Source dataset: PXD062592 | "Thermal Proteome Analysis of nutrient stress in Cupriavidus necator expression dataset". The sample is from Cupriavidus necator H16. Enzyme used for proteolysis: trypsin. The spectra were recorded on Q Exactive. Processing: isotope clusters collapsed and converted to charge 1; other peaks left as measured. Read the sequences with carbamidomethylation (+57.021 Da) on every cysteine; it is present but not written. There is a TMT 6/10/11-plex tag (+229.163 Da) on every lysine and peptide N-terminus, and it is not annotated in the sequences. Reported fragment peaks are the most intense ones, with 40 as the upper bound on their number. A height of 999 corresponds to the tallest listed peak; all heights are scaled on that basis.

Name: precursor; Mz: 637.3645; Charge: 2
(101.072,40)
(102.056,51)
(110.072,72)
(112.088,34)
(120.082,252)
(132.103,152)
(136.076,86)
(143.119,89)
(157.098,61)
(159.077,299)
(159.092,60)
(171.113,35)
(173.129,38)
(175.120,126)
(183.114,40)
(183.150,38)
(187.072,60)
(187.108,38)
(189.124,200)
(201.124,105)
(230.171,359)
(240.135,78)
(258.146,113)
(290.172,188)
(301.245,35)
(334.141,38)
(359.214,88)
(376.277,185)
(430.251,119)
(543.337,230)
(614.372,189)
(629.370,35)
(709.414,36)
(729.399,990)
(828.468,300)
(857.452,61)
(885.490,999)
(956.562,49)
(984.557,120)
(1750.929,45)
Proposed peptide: EALADVGVTGL, very high, 99%
Formula: C53[13C]4H97N12[15N]O19
Theoretical neutral mass: 1272.7128 Da
Cleavages seen: 10 of 10
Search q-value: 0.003
From protein: Nitrogen regulatory protein PII (glnK, Q0KDM3)
Protein positions: 18-28
Organism: Cupriavidus necator
Neutral mass: 1272.714 Da
Specificity: one end was not made by the enzyme
Peak labels:
(101.072,40) [n/a]
(102.056,51) [imm(E)]
(110.072,72) [n/a]
(112.088,34) [n/a]
(120.082,252) [n/a]
(132.103,152) [y1]
(136.076,86) [n/a]
(143.119,89) [n/a]
(157.098,61) [int VG]
(159.077,299) [int TG]
(159.092,60) [n/a]
(171.113,35) [y2-H2O]
(173.129,38) [int VT-CO]
(175.120,126) [n/a]
(183.114,40) [int VT-H2O]
(183.150,38) [n/a]
(187.072,60) [int AD]
(187.108,38) [n/a]
(189.124,200) [y2]
(201.124,105) [int VT]
(230.171,359) [whole tag]
(240.135,78) [int GVT-H2O]
(258.146,113) [int GVT]
(290.172,188) [y3]
(301.245,35) [n/a]
(334.141,38) [n/a]
(359.214,88) [b1]
(376.277,185) [n/a]
(430.251,119) [b2]
(543.337,230) [b3]
(614.372,189) [b4]
(629.370,35) [n/a]
(709.414,36) [n/a]
(729.399,990) [b5]
(828.468,300) [b6]
(857.452,61) [n/a]
(885.490,999) [b7]
(956.562,49) [a8]
(984.557,120) [b8]
(1750.929,45) [n/a]